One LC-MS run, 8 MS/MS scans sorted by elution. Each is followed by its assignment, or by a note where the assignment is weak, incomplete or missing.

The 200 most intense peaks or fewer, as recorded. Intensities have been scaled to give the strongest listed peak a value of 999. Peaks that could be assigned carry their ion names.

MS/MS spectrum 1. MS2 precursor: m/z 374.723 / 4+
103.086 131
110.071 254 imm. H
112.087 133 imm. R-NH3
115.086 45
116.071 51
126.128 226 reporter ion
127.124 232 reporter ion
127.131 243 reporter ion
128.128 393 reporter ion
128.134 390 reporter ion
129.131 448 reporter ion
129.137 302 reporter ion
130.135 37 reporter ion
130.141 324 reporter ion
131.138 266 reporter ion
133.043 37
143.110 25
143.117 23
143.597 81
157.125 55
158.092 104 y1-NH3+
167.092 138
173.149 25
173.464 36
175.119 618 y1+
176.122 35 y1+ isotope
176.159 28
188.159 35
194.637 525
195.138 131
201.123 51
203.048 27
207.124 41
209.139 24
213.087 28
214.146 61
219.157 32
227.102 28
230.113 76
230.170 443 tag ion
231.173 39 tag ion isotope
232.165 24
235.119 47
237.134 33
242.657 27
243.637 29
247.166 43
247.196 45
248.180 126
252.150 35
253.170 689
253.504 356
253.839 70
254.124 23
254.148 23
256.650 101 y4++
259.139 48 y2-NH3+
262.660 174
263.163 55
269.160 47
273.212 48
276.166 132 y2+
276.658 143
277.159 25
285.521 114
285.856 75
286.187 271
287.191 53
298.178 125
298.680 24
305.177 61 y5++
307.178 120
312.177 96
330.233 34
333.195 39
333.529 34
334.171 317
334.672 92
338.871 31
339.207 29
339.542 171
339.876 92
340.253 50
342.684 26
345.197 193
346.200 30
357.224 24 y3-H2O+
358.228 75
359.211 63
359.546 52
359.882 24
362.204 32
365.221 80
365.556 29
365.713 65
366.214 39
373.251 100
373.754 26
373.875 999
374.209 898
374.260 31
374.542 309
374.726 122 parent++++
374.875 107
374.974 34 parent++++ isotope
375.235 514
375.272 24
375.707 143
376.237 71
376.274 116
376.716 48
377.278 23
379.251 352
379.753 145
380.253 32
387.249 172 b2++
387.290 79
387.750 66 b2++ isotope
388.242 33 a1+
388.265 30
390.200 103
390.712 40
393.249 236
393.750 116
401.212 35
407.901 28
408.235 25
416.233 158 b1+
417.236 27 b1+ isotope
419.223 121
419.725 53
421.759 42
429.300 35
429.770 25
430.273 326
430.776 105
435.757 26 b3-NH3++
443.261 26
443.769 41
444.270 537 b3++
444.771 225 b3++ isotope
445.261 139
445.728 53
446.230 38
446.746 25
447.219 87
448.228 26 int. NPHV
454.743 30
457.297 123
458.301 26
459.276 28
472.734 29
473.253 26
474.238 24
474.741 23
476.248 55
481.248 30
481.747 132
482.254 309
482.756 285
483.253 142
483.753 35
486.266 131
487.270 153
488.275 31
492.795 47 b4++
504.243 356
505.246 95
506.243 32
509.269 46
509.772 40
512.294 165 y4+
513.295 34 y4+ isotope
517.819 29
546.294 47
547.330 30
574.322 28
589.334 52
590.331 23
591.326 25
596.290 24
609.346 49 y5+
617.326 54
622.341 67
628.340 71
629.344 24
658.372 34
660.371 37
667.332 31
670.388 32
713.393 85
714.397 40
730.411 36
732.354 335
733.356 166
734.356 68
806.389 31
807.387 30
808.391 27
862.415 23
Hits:
  [TMT6plex]-E[Carbamidomethyl]K[TMT6plex]NPHVTR, 0.75
  something unlisted, 0.25

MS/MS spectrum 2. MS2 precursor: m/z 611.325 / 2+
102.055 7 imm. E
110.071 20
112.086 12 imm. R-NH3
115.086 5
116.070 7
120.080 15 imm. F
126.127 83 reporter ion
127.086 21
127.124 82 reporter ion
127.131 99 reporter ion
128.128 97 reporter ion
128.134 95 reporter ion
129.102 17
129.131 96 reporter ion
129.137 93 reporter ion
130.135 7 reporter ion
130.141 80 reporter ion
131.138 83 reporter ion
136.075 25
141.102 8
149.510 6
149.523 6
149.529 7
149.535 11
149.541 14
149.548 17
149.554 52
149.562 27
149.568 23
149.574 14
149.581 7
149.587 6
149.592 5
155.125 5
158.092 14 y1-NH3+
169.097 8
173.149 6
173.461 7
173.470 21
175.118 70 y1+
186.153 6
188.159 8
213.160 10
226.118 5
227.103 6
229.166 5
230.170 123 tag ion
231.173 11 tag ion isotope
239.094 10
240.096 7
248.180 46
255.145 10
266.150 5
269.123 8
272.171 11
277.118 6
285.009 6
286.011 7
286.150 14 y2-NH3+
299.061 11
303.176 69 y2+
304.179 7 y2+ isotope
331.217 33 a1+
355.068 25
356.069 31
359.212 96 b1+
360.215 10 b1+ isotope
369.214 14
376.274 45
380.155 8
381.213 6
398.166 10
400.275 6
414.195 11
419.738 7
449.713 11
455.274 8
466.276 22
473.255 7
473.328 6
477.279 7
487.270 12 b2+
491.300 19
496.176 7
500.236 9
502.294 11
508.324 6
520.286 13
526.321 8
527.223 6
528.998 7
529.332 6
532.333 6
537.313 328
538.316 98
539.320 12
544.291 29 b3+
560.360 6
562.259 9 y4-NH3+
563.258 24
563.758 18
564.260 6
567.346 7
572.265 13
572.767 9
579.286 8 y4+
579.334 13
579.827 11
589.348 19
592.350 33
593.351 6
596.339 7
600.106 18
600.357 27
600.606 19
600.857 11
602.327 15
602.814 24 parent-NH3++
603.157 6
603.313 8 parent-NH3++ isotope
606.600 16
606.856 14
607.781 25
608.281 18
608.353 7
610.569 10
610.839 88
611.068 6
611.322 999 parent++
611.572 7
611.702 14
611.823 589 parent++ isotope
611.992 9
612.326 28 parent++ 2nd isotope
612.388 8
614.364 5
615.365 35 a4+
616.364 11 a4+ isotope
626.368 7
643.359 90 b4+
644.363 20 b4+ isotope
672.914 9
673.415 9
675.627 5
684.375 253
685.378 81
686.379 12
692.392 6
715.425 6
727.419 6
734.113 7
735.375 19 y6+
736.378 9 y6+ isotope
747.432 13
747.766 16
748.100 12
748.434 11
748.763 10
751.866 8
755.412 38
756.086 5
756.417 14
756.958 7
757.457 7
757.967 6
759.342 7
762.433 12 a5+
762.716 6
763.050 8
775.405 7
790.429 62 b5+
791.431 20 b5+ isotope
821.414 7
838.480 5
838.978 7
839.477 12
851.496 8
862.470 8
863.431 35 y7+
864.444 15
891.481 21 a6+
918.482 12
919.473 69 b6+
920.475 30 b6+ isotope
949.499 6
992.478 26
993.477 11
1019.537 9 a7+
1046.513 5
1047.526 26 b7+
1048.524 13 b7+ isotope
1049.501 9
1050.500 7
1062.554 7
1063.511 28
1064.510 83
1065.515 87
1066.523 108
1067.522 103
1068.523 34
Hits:
  [TMT6plex]-EQGVFQ[Deamidated]QR, 0.99
Share of listed intensity explained: 54%
Bond coverage: 7 of 7

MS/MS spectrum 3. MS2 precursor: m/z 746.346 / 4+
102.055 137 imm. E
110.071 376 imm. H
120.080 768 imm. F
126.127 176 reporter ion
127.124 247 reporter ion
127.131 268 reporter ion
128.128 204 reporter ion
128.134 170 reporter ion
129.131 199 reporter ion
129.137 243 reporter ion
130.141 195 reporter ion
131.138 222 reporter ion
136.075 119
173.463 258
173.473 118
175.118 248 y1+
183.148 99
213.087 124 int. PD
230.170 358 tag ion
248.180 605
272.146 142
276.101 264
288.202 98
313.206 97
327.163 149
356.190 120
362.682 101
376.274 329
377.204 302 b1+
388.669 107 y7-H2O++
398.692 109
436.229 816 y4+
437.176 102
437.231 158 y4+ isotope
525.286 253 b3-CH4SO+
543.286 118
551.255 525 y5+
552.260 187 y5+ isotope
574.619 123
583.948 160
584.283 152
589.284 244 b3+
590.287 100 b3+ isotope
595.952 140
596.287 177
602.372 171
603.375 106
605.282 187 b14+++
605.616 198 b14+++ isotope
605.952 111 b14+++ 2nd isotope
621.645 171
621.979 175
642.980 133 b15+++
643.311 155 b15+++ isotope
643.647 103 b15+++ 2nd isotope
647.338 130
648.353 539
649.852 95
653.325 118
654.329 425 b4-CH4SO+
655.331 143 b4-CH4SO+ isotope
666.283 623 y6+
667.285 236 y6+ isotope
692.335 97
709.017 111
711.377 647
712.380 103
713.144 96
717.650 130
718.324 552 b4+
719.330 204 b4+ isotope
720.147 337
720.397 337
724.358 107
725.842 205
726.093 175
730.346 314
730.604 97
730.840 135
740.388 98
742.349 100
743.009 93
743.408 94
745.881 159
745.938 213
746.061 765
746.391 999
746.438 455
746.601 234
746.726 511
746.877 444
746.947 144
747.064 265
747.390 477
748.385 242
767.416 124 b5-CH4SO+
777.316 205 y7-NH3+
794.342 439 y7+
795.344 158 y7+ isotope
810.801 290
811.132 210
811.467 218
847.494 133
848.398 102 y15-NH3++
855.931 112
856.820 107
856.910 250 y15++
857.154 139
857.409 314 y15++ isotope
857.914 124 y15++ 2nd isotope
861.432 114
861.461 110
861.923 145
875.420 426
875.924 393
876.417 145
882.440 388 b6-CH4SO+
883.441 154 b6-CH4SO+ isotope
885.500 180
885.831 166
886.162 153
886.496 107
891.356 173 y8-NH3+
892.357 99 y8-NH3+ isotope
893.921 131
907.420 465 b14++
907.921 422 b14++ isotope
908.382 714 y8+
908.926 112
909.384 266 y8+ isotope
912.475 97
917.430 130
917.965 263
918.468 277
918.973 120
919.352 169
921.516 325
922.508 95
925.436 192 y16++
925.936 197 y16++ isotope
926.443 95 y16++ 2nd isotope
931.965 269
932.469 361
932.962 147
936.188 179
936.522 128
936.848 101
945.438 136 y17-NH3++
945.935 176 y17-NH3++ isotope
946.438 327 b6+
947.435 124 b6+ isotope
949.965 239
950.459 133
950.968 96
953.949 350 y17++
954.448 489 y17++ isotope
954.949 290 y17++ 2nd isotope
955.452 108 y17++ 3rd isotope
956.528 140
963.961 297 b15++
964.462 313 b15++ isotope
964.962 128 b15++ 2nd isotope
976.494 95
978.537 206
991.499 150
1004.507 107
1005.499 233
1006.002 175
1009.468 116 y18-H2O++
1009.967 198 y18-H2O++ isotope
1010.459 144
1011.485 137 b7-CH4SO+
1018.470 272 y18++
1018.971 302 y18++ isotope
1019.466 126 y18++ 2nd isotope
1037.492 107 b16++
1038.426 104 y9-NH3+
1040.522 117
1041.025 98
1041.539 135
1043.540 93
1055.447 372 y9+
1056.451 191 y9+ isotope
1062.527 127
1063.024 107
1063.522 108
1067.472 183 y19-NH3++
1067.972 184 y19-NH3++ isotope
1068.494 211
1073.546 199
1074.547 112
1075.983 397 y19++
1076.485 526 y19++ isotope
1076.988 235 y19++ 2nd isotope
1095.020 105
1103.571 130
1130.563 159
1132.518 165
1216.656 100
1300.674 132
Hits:
  [TMT6plex]-M[Oxidation]PDELDEGHSRPGFIFNQDDGGFR via the M+1 peak, 0.99
Share of listed intensity explained: 47%
Bond coverage: 16 of 23

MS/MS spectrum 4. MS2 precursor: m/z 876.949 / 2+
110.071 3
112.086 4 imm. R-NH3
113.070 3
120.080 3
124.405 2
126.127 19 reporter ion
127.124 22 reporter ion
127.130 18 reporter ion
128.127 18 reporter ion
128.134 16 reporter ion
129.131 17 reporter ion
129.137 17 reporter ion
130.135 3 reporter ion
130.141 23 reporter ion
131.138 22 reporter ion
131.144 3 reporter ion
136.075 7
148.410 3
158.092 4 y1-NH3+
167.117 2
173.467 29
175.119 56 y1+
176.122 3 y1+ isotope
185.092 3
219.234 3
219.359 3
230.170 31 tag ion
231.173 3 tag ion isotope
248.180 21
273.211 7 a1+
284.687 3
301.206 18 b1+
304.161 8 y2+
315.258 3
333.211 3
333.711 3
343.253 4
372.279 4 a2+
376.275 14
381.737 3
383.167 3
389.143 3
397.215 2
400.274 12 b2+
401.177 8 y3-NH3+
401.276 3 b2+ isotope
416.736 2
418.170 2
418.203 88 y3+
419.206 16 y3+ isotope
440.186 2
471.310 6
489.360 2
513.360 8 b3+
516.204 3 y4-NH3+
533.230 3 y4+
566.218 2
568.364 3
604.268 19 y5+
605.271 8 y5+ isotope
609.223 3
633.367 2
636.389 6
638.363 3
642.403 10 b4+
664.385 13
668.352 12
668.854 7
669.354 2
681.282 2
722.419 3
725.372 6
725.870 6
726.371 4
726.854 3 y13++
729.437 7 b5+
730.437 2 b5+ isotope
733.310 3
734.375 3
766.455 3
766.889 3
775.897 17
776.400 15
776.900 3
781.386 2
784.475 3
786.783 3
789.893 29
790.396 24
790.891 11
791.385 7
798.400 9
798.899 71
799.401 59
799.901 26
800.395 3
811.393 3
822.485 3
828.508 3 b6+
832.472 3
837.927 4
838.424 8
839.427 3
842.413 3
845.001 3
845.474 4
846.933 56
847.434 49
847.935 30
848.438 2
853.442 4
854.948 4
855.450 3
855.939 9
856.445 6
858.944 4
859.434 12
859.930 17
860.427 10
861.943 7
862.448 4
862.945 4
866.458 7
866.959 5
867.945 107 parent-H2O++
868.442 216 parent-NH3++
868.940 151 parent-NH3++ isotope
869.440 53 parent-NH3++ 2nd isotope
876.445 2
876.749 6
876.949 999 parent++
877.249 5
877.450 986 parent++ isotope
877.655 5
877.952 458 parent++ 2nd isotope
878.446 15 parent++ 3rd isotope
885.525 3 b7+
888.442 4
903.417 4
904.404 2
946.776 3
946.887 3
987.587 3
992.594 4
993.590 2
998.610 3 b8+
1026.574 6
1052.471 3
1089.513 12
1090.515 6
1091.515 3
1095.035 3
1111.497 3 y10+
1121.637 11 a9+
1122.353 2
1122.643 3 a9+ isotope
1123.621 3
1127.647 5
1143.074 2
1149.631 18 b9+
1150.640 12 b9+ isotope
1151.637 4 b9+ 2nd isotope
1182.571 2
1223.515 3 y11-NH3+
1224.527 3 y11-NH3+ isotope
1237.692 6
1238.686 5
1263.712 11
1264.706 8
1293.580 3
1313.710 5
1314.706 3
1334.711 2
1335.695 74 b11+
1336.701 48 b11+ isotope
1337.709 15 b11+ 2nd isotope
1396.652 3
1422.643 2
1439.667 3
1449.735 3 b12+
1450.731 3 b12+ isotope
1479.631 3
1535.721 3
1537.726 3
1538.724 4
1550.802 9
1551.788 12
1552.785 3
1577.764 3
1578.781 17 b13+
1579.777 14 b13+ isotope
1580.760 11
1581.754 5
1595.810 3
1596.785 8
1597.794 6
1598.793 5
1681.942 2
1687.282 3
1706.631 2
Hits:
  [TMT6plex]-AVLESVGIEADNER and a sodium ion in place of a proton (+21.982 Da), position not fixed by the fragments, 0.90

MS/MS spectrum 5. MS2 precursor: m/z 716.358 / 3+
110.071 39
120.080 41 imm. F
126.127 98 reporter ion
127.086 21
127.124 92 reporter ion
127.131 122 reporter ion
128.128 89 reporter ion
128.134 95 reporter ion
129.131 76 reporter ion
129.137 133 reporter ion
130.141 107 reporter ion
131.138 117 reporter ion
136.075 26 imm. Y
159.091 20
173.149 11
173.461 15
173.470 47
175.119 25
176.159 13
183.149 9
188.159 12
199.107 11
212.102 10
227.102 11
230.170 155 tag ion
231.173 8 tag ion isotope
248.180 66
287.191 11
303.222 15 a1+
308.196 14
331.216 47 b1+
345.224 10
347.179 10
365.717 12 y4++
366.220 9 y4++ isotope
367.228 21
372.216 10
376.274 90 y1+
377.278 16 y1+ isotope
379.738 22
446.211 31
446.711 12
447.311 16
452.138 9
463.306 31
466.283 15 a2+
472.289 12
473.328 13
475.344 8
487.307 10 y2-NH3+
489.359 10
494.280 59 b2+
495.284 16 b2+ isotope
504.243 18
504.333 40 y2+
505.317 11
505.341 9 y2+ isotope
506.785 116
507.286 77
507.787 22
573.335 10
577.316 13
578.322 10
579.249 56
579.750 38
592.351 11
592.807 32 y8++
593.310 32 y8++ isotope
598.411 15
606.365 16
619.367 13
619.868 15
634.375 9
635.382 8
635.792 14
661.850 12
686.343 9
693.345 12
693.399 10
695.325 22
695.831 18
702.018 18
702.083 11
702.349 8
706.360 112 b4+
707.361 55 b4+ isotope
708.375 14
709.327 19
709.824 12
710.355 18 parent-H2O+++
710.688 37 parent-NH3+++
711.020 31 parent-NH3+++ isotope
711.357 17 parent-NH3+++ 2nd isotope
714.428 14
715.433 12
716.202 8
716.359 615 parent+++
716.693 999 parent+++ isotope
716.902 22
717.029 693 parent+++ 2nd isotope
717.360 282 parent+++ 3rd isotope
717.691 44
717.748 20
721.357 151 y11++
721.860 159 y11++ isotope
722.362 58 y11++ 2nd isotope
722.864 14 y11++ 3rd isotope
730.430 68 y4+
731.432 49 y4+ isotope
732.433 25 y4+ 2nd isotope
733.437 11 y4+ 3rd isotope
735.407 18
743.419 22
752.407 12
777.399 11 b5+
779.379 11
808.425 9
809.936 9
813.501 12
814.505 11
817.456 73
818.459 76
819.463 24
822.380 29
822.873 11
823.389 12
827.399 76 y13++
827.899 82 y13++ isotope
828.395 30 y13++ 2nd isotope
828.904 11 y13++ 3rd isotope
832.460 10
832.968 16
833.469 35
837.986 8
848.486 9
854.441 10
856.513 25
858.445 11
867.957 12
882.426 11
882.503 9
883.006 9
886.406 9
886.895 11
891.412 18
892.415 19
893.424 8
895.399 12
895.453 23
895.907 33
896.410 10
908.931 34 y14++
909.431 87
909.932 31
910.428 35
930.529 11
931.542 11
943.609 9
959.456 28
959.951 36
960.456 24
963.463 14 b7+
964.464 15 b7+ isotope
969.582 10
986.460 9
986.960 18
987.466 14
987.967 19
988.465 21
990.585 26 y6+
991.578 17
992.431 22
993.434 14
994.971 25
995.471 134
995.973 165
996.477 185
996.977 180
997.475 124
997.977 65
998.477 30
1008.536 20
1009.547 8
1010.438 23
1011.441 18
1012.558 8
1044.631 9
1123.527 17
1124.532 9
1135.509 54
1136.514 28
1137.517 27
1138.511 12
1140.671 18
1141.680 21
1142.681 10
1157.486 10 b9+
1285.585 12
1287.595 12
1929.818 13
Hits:
  [TMT6plex]-TYPDAGEGDLFPEQK[TMT6plex] + a sodium ion in place of a proton (+21.982 Da) (site open), 0.90

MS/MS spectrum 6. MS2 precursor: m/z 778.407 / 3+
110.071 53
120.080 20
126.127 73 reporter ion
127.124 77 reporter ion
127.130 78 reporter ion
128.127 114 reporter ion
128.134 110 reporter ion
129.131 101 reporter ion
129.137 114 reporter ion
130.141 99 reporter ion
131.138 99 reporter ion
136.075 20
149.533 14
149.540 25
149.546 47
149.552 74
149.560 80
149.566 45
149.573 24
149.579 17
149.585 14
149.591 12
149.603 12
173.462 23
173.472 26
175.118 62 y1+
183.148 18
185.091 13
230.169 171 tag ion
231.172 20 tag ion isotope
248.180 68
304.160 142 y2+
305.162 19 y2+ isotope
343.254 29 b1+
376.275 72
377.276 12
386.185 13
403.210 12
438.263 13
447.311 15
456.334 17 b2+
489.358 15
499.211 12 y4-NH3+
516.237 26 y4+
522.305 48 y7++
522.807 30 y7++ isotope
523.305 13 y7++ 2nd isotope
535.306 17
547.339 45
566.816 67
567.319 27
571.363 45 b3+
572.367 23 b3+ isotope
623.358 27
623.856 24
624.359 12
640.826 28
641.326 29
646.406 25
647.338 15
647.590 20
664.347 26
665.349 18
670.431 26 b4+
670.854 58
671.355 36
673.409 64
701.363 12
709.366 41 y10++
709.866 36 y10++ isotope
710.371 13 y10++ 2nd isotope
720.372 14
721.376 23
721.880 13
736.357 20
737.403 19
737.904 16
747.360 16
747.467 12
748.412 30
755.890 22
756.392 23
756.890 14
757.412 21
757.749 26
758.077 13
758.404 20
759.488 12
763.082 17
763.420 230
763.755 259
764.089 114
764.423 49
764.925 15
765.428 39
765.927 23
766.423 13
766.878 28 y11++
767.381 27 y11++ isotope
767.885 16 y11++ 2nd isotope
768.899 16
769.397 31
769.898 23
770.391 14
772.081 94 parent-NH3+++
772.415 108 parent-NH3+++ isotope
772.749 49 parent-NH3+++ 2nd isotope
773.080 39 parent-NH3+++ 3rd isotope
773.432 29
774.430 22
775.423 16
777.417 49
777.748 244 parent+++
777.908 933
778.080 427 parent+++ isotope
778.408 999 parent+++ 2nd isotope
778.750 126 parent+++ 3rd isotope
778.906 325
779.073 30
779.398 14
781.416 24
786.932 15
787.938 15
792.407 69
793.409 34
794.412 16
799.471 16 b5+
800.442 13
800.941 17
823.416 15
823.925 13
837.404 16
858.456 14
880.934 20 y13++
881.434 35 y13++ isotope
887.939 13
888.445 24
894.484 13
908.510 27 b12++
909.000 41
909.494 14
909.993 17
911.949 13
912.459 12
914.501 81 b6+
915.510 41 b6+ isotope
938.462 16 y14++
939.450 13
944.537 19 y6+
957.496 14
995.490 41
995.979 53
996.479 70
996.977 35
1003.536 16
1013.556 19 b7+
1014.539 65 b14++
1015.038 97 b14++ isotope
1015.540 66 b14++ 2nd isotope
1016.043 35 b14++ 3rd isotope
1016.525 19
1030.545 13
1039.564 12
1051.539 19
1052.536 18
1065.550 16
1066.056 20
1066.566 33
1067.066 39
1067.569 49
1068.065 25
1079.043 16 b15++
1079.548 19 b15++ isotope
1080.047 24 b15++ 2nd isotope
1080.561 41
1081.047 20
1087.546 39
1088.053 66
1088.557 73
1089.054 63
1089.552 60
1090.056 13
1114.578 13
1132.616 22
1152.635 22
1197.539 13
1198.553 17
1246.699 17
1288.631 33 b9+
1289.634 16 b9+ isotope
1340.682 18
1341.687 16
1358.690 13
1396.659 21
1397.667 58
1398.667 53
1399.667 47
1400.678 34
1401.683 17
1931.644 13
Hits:
  [TMT6plex]-LLDVEDVC[Carbamidomethyl]DVAK[TMT6plex]PDER via the M+2 peak, 0.90
Share of listed intensity explained: 44%
Bond coverage: 12 of 15

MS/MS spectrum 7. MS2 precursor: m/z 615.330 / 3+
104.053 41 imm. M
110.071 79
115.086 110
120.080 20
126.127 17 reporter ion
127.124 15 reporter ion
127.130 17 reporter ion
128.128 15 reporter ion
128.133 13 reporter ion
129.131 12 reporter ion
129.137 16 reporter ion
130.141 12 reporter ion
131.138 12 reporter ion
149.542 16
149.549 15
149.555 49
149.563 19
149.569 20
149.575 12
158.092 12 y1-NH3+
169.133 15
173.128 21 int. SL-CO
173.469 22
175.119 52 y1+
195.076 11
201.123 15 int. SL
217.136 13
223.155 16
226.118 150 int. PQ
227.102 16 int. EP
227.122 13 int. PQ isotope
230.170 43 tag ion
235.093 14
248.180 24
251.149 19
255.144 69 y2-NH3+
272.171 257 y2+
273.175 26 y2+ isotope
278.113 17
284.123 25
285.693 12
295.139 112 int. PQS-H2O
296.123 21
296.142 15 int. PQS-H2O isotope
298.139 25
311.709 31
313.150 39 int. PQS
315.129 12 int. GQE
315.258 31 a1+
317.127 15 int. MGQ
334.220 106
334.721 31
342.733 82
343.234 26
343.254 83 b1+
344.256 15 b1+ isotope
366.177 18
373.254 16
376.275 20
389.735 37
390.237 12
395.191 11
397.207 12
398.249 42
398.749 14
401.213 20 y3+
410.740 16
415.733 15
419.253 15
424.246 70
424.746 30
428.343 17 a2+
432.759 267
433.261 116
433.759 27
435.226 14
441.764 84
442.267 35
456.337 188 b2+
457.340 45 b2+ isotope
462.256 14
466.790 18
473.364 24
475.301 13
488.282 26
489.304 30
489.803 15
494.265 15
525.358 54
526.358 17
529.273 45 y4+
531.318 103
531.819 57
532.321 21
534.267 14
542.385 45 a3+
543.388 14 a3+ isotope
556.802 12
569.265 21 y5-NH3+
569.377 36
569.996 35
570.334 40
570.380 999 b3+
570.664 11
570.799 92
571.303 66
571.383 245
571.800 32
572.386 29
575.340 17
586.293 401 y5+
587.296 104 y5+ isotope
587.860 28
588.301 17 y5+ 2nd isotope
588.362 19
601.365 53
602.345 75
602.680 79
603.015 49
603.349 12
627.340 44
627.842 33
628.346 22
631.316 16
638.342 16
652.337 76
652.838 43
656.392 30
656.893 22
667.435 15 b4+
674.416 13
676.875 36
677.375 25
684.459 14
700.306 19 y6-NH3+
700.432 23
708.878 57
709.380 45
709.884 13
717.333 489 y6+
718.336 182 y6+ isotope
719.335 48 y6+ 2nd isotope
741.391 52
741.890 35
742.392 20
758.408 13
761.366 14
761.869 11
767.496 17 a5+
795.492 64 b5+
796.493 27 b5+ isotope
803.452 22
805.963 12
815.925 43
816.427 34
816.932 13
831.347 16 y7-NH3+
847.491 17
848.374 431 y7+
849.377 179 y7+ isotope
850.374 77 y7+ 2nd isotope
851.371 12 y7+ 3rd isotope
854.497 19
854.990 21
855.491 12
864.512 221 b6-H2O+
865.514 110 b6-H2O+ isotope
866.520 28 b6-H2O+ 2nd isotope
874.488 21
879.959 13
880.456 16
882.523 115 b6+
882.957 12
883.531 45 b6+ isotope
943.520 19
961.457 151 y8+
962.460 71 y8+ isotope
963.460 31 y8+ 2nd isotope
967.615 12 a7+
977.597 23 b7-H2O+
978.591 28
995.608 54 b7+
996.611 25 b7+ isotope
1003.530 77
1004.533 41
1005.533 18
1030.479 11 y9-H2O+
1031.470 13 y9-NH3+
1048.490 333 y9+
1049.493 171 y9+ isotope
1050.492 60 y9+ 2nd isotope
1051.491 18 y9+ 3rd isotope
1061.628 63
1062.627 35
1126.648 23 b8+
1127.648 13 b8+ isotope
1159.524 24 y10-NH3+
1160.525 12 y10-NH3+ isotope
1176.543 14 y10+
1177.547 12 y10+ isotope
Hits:
  [TMT6plex]-LINPQSLMMGQEPR via the M+1 peak, 0.99
Share of listed intensity explained: 59%
Bond coverage: 13 of 13

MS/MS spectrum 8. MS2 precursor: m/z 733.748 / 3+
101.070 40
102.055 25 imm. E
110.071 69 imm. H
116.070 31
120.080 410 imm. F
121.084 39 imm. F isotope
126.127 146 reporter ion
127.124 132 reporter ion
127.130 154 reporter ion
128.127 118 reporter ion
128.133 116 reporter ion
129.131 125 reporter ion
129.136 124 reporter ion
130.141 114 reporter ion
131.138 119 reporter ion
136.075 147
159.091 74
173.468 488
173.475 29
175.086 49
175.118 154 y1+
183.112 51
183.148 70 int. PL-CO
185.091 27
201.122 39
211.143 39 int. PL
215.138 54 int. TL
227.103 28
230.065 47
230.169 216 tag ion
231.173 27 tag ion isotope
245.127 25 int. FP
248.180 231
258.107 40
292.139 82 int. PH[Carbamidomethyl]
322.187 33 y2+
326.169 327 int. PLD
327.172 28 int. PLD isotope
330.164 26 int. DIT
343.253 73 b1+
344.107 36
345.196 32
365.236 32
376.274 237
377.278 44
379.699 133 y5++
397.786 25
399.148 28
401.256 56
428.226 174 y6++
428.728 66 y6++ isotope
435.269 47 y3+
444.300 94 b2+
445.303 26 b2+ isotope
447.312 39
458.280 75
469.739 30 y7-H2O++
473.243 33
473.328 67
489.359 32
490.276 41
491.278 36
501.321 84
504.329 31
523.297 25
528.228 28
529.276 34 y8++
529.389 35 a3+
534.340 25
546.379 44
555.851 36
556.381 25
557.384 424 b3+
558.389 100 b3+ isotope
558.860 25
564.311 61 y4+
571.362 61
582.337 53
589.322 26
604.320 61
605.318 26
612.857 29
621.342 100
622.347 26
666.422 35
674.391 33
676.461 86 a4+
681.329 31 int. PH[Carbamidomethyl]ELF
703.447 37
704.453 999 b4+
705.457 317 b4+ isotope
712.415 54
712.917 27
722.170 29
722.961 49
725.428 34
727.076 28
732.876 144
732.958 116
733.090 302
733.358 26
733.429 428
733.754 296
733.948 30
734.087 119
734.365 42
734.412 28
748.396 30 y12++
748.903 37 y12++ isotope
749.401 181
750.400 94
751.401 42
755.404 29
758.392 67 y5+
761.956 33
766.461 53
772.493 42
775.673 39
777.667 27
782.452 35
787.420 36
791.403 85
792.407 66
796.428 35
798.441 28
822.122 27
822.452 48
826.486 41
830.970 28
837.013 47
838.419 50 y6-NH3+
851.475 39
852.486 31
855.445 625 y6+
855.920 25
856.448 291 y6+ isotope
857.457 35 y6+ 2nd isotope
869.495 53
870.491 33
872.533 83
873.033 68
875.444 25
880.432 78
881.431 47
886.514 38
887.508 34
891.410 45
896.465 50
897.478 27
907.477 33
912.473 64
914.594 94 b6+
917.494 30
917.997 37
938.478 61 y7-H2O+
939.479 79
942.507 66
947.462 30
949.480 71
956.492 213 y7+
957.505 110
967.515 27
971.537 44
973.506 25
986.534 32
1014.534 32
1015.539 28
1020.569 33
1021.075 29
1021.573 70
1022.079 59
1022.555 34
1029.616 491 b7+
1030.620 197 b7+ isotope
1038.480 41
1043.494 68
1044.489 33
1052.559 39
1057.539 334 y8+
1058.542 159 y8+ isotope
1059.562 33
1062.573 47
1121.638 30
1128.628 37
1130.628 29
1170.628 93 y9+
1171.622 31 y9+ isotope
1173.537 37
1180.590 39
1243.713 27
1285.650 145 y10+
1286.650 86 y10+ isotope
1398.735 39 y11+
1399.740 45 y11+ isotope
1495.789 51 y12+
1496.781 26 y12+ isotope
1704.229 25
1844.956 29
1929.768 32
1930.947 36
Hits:
  [TMT6plex]-LTLFPLDITTPH[Carbamidomethyl]ELFR, 0.70
  something unlisted, 0.30

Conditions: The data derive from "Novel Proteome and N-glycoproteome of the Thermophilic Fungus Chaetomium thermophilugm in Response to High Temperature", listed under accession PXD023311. The sample material stems from Thermochaetoides thermophila. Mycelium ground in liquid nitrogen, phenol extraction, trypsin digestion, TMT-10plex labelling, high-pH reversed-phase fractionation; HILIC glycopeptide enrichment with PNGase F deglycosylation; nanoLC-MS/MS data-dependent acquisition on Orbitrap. Conditions of this sample: strain: CGMCC 3.17990; material: mycelium; medium: CCM medium; time: 3 days growth; temperature: 30, 50 and 55 °C mixed in one TMT set; fraction: 5. Digested with trypsin. Run on Q Exactive Plus, fragmented with HCD.